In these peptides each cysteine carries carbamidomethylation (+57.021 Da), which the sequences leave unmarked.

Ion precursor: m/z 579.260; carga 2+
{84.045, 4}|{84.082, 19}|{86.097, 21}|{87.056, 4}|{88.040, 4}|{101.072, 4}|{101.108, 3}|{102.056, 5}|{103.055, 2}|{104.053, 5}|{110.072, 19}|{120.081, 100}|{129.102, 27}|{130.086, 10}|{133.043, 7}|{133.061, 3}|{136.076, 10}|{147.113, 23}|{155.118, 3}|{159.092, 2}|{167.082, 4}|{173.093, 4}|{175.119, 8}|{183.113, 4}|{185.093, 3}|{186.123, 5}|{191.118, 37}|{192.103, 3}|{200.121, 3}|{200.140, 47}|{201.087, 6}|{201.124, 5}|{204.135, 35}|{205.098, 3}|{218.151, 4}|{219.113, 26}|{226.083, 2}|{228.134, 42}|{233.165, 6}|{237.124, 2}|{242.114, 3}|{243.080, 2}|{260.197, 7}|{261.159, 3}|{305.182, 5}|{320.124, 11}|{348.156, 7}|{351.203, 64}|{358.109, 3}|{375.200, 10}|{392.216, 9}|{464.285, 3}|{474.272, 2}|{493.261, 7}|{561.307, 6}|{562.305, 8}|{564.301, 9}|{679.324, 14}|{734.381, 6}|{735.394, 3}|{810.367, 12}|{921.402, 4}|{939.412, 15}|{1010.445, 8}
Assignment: FAEMDATSSAK
Est. probability: 99%
Chemical formula: C48H76N12O19S
Matched intensity: 56%
Cleavages seen: 10 of 10
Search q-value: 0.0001
Residues the ladder does not order: none
Assignments: 84.045: imm E-H2O, 84.082: imm K-NH3, 88.040: imm D, 101.108: imm K, 102.056: imm E, 104.053: imm M, 120.081: imm F, 129.102: y1-H2O+, 130.086: y1-NH3+, 147.113: y1+, 173.093: internal-AT, 191.118: a2+, 200.140: y2-H2O+, 201.087: internal-AE, 201.124: y2-NH3+, 218.151: y2+, 219.113: b2+, 305.182: y3+, 348.156: b3+, 392.216: y4+, 493.261: y5+, 564.301: y6+, 679.324: y7+, 810.367: y8+, 921.402: y9-H2O+, 939.412: y9+, 1010.445: y10+

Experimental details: Proteins were cut into peptides with trypsin. Which fragmentation method? HCD.